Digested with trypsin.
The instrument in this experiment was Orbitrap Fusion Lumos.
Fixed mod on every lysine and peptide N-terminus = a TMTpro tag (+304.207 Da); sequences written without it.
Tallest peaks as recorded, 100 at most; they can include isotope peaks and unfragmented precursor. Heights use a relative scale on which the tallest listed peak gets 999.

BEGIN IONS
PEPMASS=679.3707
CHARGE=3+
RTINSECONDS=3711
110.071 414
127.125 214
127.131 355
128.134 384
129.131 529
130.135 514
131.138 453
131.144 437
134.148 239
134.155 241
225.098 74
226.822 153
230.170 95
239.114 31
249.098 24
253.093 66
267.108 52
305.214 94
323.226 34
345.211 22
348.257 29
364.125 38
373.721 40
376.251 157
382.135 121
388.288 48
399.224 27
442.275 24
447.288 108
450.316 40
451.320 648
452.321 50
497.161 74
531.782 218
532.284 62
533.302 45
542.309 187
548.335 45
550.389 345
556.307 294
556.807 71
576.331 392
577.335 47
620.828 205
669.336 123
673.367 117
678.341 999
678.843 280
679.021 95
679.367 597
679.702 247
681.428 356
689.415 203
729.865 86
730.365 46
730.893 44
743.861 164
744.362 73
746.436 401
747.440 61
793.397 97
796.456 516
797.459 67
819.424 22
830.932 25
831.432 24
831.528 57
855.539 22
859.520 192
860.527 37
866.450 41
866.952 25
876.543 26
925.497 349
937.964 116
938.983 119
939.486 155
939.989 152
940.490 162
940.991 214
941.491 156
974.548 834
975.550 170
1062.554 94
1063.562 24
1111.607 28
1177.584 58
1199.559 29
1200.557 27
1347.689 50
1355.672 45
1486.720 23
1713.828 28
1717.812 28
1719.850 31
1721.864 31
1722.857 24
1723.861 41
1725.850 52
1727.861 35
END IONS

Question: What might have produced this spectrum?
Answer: AAELGLDHEDMVK
Posterior probability: 99%
Next best: none in contention

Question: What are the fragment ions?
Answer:
  110.071 immonium H
  127.125 reporter
  127.131 reporter
  128.134 reporter
  129.131 reporter
  130.135 reporter
  131.138 reporter
  131.144 reporter
  134.148 reporter
  134.155 reporter
  225.098 DH-28 internal
  239.114 HE-28 internal
  249.098 HE-18 internal
  253.093 DH internal
  267.108 HE internal
  305.214 whole tag
  348.257 a1
  364.125 DHE-18 internal
  376.251 b1
  382.135 DHE internal
  399.224 LGLD internal
  447.288 b2
  451.320 y1
  452.321 y1 isotope
  497.161 DHED internal
  531.782 y6^2+
  532.284 y6^2+ isotope
  548.335 a3
  550.389 y2
  556.307 b8^2+
  556.807 b8^2+ isotope
  576.331 b3
  577.335 b3 isotope
  620.828 b9^2+
  669.336 b10-18^2+
  673.367 p-18^3+
  679.367 p^3+
  679.702 p^3+ isotope
  681.428 y3
  689.415 b4
  730.893 y10^2+
  743.861 b11^2+
  744.362 b11^2+ isotope
  746.436 b5
  747.440 b5 isotope
  793.397 b12^2+
  796.456 y4
  797.459 y4 isotope
  830.932 y12^2+
  831.432 y12^2+ isotope
  831.528 a6
  859.520 b6
  860.527 b6 isotope
  925.497 y5
  974.548 b7
  975.550 b7 isotope
  1062.554 y6
  1063.562 y6 isotope
  1111.607 b8
  1177.584 y7
  1347.689 y9
  1355.672 b10
  1486.720 b11

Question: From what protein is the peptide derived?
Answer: Cytidylate kinase (cmk, Q6MP09), residues 157 to 169.

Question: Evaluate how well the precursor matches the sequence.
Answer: The m/z should be 679.3708 in theory, so the error is -0.1 ppm.